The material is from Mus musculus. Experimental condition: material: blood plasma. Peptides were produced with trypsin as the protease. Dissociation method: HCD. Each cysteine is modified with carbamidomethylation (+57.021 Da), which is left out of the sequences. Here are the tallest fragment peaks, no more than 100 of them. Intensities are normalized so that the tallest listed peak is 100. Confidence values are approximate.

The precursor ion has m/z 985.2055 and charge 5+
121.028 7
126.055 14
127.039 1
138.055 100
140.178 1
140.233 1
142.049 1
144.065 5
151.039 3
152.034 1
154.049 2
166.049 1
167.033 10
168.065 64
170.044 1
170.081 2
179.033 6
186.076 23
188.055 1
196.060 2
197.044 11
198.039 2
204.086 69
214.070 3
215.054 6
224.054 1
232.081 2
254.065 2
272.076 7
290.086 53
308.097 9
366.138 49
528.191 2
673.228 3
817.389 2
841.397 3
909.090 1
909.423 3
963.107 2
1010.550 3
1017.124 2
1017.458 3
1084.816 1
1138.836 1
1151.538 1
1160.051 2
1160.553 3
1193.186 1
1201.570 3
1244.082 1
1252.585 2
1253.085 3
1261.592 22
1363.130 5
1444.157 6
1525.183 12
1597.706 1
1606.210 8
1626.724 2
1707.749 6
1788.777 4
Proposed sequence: unknown
Neutral mass: 4920.991 Da